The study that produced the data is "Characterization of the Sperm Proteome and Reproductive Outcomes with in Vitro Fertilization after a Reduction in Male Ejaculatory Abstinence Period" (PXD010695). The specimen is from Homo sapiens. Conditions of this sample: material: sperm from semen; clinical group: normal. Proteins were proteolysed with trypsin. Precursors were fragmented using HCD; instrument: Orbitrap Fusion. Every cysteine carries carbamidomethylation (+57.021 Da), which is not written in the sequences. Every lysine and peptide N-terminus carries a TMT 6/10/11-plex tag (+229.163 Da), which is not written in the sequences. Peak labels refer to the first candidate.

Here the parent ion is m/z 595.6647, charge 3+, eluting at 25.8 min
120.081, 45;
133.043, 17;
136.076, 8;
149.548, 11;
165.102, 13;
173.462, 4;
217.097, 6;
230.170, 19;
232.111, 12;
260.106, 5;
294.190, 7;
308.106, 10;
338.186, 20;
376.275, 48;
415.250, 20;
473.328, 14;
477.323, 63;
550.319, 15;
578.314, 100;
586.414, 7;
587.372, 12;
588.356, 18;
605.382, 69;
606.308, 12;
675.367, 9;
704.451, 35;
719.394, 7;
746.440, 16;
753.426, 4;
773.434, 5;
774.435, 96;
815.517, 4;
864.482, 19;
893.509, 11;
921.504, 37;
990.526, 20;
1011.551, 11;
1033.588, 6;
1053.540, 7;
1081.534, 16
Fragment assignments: 376.275 = y1 | 477.323 = y2 | 605.382 = y3 | 704.451 = y4 | 864.482 = y5 | 1011.551 = y6 | 415.250 = b2 | 578.314 = b3 | 675.367 = b4 | 774.435 = b5 | 921.504 = b6 | 1081.534 = b7 | 587.372 = y3-H2O | 588.356 = y3-NH3 | 294.190 = y3-H2O++ | 550.319 = a3 | 746.440 = a5 | 893.509 = a6 | 1053.540 = a7 | 232.111 = internal CV-CO | 260.106 = internal CV | 308.106 = internal FC | 120.081 = imm(F) | 133.043 = imm(C(cam)) | 136.076 = imm(Y) | 230.170 = tag ion
Suggested sequence: ANYPVFCVQTK
Est. probability: 99%
Also possible: none in contention
Molecular formula: C76[13C]8H131N17[15N]2O21S
Calculated mass: 1783.9697 Da
Explained intensity: 85%
Backbone bonds with an ion: 9 of 10
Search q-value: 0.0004
Protein match: Beta-defensin 126 (DEFB126, Q9BYW3)
Location: 66-76